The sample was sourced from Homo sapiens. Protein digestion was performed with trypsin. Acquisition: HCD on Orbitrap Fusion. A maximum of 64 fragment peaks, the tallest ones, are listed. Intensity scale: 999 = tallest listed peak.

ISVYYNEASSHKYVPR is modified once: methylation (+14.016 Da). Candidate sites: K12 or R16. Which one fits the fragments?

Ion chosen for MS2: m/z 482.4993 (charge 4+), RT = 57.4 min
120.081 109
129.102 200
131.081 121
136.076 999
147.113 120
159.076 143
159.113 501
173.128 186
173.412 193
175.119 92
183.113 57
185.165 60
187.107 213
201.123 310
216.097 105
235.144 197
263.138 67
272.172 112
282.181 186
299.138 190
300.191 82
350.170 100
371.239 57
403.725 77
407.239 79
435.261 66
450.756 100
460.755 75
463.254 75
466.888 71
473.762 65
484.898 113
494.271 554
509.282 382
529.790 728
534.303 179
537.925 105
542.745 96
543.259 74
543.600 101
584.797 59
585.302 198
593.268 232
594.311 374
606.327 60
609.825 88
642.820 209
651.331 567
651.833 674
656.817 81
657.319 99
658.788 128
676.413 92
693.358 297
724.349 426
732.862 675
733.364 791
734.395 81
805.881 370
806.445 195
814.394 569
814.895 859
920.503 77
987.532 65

Site = K12; peptide = ISVYYNEASSHK[+14.0157]YVPR. y1 at 175.119, y2 at 272.172 and y4 at 534.303: consistent with K12, not with R16.

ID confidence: probable, 90%
Peak labels: {"y1 +R": 175.12, "y2 +P": 272.17, "y3 +V": 371.24, "y4 +Y": 534.30, "y5 +K[+14.0157]": 676.41, "y6++ +H": 407.24, "y7++ +S": 450.76, "y8 +S": 987.53, "y8++": 494.27, "y9++ +A": 529.79, "y10++ +E": 594.31, "y11++ +N": 651.33, "y12++ +Y": 732.86, "y13++ +Y": 814.39, "b2 +IS": 201.12, "b3 +V": 300.19, "b4 +Y": 463.25, "y10-H2O++": 585.30, "y11-NH3++": 642.82, "y12-NH3++": 724.35, "y13-NH3++": 805.88, "b2-H2O": 183.11, "b3-H2O": 282.18, "a2": 173.13, "a4": 435.26, "int(AS-CO)": 131.08, "int(AS)": 159.08, "int(SV-CO)": 159.11, "int(SV)": 187.11, "int(VY-CO)": 235.14, "int(VY)": 263.14, "int(SVY)": 350.17, "imm(Y)": 136.08, "y11++ iso1": 651.83, "y12++ iso1": 733.36, "y13++ iso1": 814.90}